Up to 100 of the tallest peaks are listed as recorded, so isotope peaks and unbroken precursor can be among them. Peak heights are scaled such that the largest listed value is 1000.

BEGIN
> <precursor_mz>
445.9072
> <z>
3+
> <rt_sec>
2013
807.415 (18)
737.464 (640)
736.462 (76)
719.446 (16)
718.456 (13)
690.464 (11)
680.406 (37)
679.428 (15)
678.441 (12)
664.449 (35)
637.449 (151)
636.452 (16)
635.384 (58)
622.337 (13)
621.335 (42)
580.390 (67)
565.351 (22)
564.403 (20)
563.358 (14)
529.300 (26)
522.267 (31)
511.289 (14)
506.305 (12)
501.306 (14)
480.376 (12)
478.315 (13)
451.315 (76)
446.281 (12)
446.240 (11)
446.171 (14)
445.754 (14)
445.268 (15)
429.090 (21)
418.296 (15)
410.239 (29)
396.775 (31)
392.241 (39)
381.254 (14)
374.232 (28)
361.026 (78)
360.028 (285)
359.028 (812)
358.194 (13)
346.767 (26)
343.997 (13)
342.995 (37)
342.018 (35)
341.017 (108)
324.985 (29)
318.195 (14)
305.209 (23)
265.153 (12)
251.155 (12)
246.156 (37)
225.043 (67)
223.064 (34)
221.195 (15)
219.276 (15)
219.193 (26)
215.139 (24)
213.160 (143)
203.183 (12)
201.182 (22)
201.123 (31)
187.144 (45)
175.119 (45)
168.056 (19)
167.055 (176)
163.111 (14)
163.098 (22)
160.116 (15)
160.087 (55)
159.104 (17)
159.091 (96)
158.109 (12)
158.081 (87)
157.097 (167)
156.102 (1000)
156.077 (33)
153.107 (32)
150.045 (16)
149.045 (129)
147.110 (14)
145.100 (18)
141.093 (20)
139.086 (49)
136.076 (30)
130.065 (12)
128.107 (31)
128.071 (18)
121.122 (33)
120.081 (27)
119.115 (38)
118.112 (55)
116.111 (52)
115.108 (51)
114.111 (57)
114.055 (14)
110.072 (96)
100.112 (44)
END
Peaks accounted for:
| m/z | ion |
|---|---|
| 110.072 | imm(H) |
| 114.111 | tag reporter |
| 115.108 | tag reporter |
| 116.111 | tag reporter |
| 118.112 | tag reporter |
| 119.115 | tag reporter |
| 121.122 | tag reporter |
| 159.091 | imm(W) |
| 175.119 | y(1) |
| 246.156 | y(2) |
| 265.153 | b(2)++ |
| 358.194 | b(3)++ |
| 392.241 | b(1) |
| 501.306 | a(2) |
| 511.289 | b(2)-H2O |
| 522.267 | y(4) |
| 529.300 | b(2) |
| 621.335 | y(5) |
| 622.337 | y(5) iso1 |
| 807.415 | y(6) |
Sequences that fit:
1. (+304.21)-SHWVFEAR (fairly high, 90%)
Error: -3.0 ppm
Explained intensity: 12%
Cleavages seen: 6 of 7
From protein: Golgi apparatus membrane protein TVP23 homolog (C7M84_018122, A0A423SI98)
Residues: 93-100
Observed mass: 1334.700 Da
Order not fixed by the main ion series: F5-E6

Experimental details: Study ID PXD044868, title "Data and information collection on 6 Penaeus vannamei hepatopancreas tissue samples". Source organism: Penaeus vannamei. Sample details: material: hepatopancreas; treatment: white spot syndrome virus infection; time: 12 h post infection. The protease here was trypsin. Tandem mass spectra were obtained on Q Exactive HF.